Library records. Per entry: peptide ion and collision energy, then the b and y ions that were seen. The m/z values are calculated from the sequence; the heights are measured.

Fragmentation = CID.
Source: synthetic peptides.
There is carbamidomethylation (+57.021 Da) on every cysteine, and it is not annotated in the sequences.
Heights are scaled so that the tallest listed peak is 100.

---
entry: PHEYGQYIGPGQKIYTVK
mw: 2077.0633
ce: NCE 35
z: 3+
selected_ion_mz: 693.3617
moz: [235.119, 246.181, 255.650, 264.116, 312.192, 347.229, 364.162, 376.239, 438.188, 440.269, 468.779, 494.730, 510.292, 517.306, 527.225, 545.816, 571.767, 584.246, 600.278, 602.358, 623.376, 712.305, 728.354, 747.919, 751.471, 776.430, 866.428, 875.368, 879.530, 916.952, 936.551, 988.452, 991.013, 1033.604, 1045.474, 1090.625, 1203.710, 1327.607, 1455.702, 1551.853, 1568.786]
abundance: [87, 3, 1, 1, 1, 6, 19, 1, 9, 3, 9, 13, 16, 58, 10, 100, 6, 9, 12, 27, 17, 32, 6, 14, 20, 35, 16, 51, 7, 56, 10, 57, 23, 41, 30, 74, 11, 2, 1, 1, 1]
ann: ["b2", "y2", "y4++", "b4++", "y5++", "y3", "b3", "y6++", "b7++", "y7++", "y8++", "b8++", "y4", "y9++", "b4", "y10++", "b10++", "b5", "b11++", "y11++", "y5", "b6", "b13++", "y13++", "y6", "y14++", "b15++", "b7", "y7", "b16++", "y8", "b8", "y17++", "y9", "b9", "y10", "y11", "b12", "b13", "y14", "b14"]

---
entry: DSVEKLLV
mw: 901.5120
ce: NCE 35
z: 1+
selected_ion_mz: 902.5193
moz: [302.135, 344.254, 431.177, 472.349, 559.272, 601.392, 672.356, 700.460, 785.440, 787.492]
abundance: [1, 1, 11, 4, 11, 3, 58, 2, 100, 21]
ann: ["b3", "y3", "b4", "y4", "b5", "y5", "b6", "y6", "b7", "y7"]

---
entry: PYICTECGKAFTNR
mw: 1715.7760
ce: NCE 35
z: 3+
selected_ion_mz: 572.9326
moz: [175.119, 195.608, 261.123, 269.143, 289.162, 304.661, 368.709, 374.207, 390.210, 397.219, 534.238, 537.278, 541.756, 555.241, 590.760, 592.280, 608.315, 635.286, 664.294, 672.295, 714.818, 736.410, 764.328, 771.839, 793.432, 810.369, 924.359, 953.462, 981.380, 1082.505, 1109.475, 1180.513, 1183.552, 1327.581, 1343.583, 1428.629]
abundance: [1, 1, 39, 1, 1, 1, 1, 11, 7, 2, 6, 20, 6, 7, 3, 19, 29, 1, 9, 79, 1, 4, 5, 1, 6, 100, 2, 5, 2, 2, 1, 1, 3, 1, 1, 1]
ann: ["y1", "y3++", "b2", "y4++", "y2", "y5++", "y6++", "b3", "y3", "y7++", "b4", "y4", "y9++", "b9++", "b10++", "y10++", "y5", "b5", "b11++", "y11++", "b12++", "y6", "b6", "b13++", "y7", "y13++", "b7", "y8", "b8", "y9", "b9", "b10", "y10", "b11", "y11", "b12"]

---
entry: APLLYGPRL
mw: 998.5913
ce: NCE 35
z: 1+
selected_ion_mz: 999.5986
moz: [282.181, 385.256, 395.265, 442.277, 558.329, 605.341, 615.350, 712.403, 718.425, 831.509, 868.504, 928.561]
abundance: [1, 9, 14, 15, 31, 17, 21, 4, 18, 15, 100, 7]
ann: ["b3", "y3", "b4", "y4", "b5", "y5", "b6", "b7", "y6", "y7", "b8", "y8"]

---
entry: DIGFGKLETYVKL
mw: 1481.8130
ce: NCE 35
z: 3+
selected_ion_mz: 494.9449
moz: [180.136, 229.118, 260.197, 261.668, 286.140, 312.192, 359.265, 366.208, 376.713, 430.729, 433.208, 433.255, 481.253, 490.230, 497.303, 522.329, 525.813, 562.785, 599.348, 612.319, 618.325, 623.376, 676.366, 684.400, 731.409, 752.419, 860.451, 865.503, 961.499, 993.598, 1124.562, 1223.631]
abundance: [1, 100, 4, 3, 12, 9, 10, 3, 2, 17, 21, 21, 11, 1, 1, 10, 59, 7, 53, 3, 2, 16, 25, 1, 3, 2, 5, 1, 1, 1, 1, 2]
ann: ["y3++", "b2", "y2", "y4++", "b3", "y5++", "y3", "b7++", "y6++", "b8++", "b4", "y7++", "b9++", "b5", "y8++", "y4", "y9++", "b10++", "y10++", "b11++", "b6", "y5", "b12++", "y12++", "b7", "y6", "b8", "y7", "b9", "y8", "b10", "b11"]

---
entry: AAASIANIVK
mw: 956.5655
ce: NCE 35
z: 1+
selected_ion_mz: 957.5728
moz: [301.151, 359.265, 414.235, 473.308, 485.272, 544.345, 599.315, 657.429, 712.399, 744.461, 811.467, 815.499, 886.536]
abundance: [1, 5, 7, 30, 5, 44, 26, 16, 100, 26, 32, 27, 3]
ann: ["b4", "y3", "b5", "y4", "b6", "y5", "b7", "y6", "b8", "y7", "b9", "y8", "y9"]